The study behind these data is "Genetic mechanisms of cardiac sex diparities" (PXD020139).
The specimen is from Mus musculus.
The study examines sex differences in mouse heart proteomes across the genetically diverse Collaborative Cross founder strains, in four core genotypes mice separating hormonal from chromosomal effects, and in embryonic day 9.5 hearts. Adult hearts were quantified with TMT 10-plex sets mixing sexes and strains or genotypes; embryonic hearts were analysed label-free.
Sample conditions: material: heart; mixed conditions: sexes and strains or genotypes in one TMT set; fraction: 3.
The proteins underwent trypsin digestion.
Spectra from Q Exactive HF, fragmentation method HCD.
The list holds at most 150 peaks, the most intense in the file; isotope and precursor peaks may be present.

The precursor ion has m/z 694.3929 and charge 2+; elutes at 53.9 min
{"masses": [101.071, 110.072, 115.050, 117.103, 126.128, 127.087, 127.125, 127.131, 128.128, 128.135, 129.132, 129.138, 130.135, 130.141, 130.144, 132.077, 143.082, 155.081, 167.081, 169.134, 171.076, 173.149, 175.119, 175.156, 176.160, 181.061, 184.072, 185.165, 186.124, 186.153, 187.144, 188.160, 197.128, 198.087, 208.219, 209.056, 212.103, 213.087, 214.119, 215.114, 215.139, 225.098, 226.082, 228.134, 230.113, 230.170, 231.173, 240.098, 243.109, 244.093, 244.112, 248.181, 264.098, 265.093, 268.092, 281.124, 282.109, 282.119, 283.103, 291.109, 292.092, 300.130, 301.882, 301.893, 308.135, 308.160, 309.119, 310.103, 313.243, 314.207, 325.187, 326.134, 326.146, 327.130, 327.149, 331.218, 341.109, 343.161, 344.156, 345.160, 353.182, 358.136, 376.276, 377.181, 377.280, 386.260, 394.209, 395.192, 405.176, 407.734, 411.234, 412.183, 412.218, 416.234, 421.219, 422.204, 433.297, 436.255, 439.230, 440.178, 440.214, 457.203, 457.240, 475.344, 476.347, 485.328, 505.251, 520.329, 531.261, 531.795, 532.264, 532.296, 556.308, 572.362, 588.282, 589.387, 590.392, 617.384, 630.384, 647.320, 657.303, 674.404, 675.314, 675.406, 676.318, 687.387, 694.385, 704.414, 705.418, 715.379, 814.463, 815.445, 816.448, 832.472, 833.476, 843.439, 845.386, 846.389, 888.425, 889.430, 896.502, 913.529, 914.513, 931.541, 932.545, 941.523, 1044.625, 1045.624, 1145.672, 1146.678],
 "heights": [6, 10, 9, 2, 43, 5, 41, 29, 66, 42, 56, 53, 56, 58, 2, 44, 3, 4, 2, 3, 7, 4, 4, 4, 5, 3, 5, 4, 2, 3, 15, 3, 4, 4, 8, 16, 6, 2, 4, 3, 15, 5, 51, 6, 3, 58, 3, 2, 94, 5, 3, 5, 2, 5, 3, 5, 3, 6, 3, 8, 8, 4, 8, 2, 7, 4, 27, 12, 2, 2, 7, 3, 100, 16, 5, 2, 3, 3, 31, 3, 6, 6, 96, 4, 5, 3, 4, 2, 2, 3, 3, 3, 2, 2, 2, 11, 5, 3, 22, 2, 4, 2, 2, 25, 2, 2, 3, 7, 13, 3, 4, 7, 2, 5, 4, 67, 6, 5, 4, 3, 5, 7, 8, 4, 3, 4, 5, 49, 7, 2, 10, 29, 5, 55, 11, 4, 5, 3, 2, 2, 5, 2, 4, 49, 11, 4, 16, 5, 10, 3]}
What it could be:
1. NQTLVQDNVK[TMT6plex], probability 99%
Chemical formula: C56[13C]4H103N16[15N]O20; Mass error: +3.1 ppm; Protein: Aquaporin-1 (Aqp1, Q02013); Location: 42-51; Neutral mass: 1386.771 Da
Explained peaks: 326.146 b3-H2O, 376.276 y1, 243.109 b2, 589.387 y3, 128.128 reporter ion, 230.170 intact tag, 130.141 reporter ion, 129.132 reporter ion, 130.135 reporter ion, 832.472 y5, 129.138 reporter ion, 226.082 b2-NH3, 704.414 y4, 931.541 y6, 126.128 reporter ion, 128.135 reporter ion, 127.125 reporter ion, 344.156 b3, 127.131 reporter ion, 815.445 y5-NH3, 475.344 y2, 439.230 b4-H2O, 1044.625 y7, 327.130 b3-NH3, 215.139 internal-TL, 187.144 internal-TL-CO, 833.476 y5 isotope, 932.545 y6 isotope, 1145.672 y8, 814.463 y5-H2O, 705.418 y4 isotope, 228.134 internal-VQ, 101.071 imm(Q), 212.103 internal-QT-H2O, 590.392 y3 isotope, 358.136 internal-QDN, 225.098 b2-H2O, 244.093 internal-QD, 572.362 y3-NH3, 377.280 y1 isotope, 327.149 b3-H2O isotope, 816.448 y5-NH3 isotope, 1045.624 y7 isotope, 197.128 internal-TL-H2O, 440.214 b4-NH3, 914.513 y6-NH3, 687.387 y4-NH3, 214.119 internal-NV, 231.173 intact tag isotope, 343.161 internal-VQD, 407.734 y5-H2O^2+, 230.113 internal-QT, 215.114 a2, 345.160 b3 isotope, 1146.678 y8 isotope, 244.112 b2 isotope, 476.347 y2 isotope, 457.240 b4, 457.203 internal-VQDN, 186.124 internal-NV-CO, 556.308 b5, 314.207 internal-TLV, 913.529 y6-H2O, 130.144 reporter ion